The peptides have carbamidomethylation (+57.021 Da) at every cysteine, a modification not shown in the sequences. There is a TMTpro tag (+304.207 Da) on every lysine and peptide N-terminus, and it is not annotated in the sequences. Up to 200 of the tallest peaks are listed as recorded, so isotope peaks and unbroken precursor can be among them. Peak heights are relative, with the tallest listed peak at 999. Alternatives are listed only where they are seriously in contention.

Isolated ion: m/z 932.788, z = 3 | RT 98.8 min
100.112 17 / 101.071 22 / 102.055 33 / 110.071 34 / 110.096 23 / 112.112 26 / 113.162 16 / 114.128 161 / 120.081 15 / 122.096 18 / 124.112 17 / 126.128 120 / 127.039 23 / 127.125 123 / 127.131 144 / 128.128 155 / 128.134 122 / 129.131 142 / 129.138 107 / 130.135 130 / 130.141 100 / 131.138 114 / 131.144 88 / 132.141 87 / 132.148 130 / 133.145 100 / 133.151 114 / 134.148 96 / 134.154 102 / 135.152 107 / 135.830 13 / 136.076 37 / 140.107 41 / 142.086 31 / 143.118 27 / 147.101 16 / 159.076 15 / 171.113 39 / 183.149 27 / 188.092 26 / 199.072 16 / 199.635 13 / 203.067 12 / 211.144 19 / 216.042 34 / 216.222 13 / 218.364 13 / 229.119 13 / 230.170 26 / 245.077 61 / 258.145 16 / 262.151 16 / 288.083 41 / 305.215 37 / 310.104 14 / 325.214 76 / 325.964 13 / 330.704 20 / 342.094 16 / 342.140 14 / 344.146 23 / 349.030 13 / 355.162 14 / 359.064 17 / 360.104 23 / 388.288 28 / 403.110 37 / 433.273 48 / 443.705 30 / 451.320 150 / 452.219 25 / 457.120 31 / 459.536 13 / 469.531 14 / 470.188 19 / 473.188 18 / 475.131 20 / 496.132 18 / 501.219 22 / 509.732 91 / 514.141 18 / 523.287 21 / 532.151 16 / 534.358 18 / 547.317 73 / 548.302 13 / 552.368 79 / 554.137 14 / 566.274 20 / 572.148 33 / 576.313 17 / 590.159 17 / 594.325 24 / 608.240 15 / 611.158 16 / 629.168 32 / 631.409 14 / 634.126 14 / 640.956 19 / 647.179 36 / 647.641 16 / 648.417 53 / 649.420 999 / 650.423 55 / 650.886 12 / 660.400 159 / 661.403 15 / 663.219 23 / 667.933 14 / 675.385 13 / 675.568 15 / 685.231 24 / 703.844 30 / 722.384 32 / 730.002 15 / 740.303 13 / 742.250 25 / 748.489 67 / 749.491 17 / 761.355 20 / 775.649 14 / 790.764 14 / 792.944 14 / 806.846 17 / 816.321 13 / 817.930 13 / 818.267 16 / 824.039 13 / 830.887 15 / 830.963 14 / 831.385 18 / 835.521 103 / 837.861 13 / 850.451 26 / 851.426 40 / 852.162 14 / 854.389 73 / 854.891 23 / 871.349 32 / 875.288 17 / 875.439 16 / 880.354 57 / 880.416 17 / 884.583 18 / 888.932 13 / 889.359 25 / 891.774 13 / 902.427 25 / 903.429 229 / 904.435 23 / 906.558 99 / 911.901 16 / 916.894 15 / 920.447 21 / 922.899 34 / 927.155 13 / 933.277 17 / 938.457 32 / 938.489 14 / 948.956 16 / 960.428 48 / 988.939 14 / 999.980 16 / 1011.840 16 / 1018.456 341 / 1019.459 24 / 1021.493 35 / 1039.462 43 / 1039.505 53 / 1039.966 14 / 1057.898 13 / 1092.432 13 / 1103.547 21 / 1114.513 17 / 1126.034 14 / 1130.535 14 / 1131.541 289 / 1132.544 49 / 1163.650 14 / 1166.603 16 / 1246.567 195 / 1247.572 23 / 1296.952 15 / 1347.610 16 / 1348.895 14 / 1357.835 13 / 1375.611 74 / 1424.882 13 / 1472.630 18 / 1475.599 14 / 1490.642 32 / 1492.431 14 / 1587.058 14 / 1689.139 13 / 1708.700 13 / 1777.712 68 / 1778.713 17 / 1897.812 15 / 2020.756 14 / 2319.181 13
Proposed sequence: QNLY[Phospho]DLDEDDDGIASVPTK (99%)
Modifications: phosphorylation on Y4; Elemental formula: C105[13C]14H189N24[15N]4O46P; Protein match: Polymerase delta-interacting protein 3 (POLDIP3, Q9BY77); Location: 179-197; Protein's organism: Homo sapiens; Neutral mass: 2795.342 Da
Labelled peaks:
mz,ion
451.320,y1
552.368,y2
649.420,y3
325.214,y3²⁺
748.489,y4
835.521,y5
906.558,y6
433.273,b1
547.317,b2
660.400,b3
903.429,b4
1018.456,b5
1131.541,b6
1246.567,b7
1375.611,b8
1490.642,b9
1777.712,b12
534.358,y2-H2O
631.409,y3-H2O
938.457,y15-H2O²⁺
1114.513,b6-NH3
1472.630,b9-H2O
875.439,a4
1103.547,a6
1347.610,a8
143.118,int. GI-CO
159.076,int. AS
171.113,int. GI
229.119,int. DL
245.077,int. DE
258.145,int. ASV
288.083,int. DDG
342.094,int. DED-H2O
344.146,int. DLD
359.064,int. Y[Phospho]D
360.104,int. DED
403.110,int. DDDG
473.188,int. DLDE
475.131,int. DEDD
101.071,immonium Q
102.055,immonium E
136.076,immonium Y
216.042,immonium Y(ph)
305.215,tag ion
126.128,reporter
127.125,reporter
127.131,reporter
128.128,reporter
128.134,reporter
129.131,reporter
129.138,reporter
130.135,reporter
130.141,reporter
131.138,reporter
131.144,reporter
132.141,reporter
132.148,reporter
133.145,reporter
133.151,reporter
134.148,reporter
134.154,reporter
135.152,reporter
650.423,y3 13C
661.403,b3 13C
749.491,y4 13C
904.435,b4 13C
1019.459,b5 13C
1132.544,b6 13C
1247.572,b7 13C
1778.713,b12 13C

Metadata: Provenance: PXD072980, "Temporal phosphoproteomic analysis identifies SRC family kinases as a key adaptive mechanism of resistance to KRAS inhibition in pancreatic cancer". Source species: Homo sapiens. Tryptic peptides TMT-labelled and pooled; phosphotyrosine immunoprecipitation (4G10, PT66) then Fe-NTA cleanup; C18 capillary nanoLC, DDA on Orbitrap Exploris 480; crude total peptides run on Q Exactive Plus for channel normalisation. Experimental condition: strain: Panc 04.03; material: pancreatic cancer cells. Proteins were proteolysed with trypsin. These are HCD spectra acquired on Orbitrap Exploris 480.